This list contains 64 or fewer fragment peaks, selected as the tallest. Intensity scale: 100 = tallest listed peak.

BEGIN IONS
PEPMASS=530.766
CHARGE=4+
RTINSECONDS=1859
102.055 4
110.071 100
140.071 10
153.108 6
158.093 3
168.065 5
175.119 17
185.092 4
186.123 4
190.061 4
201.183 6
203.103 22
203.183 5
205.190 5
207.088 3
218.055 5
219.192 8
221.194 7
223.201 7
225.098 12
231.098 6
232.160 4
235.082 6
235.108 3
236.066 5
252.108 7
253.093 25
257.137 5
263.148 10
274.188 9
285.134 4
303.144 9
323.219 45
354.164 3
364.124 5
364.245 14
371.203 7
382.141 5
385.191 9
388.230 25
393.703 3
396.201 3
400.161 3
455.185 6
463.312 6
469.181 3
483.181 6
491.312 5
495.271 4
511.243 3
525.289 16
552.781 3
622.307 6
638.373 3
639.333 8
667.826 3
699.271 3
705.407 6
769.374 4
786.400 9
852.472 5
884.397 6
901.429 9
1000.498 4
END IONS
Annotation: 110.07 imm H, 388.23 y3+, 253.09 internal-DH, 175.12 y1+, 525.29 y4+, 225.10 internal-DH-CO, 263.15 y4++, 786.40 y6+, 274.19 y2+, 385.19 b4-H2O++, 901.43 y7+, 639.33 y5+, 371.20 y3-NH3+, 252.11 internal-NH, 884.40 y7-NH3+, 622.31 y5-NH3+, 769.37 b4-H2O+, 1000.50 y8+, 285.13 internal-HF, 102.06 imm E, 396.20 y10+++, 511.24 b6++, 667.83 b9++, 400.16 internal-DHF, 235.11 internal-FS, 158.09 y1-NH3+, 393.70 y6++
Matches:
1) (itraq8)-TEDHFSVVDFNHNVR	very strong, 99%
Mods: an iTRAQ 8-plex tag on the N-terminus
Chemical formula: C86[13C]7H138N27[15N]O29
Theoretical neutral mass: 2119.0390 Da
Matched intensity: 55%
Cleavages seen: 10 of 14
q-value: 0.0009
Order not fixed by the main ion series: T1-F5

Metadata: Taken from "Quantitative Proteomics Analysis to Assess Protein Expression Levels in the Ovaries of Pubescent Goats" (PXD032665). The sample was prepared from Capra hircus. The sample: strain: Anhui white goat; material: ovary; itraq mix: prepubertal and pubertal ovaries. The protein sample was treated with trypsin for digestion. Acquisition was done on Q Exactive HF.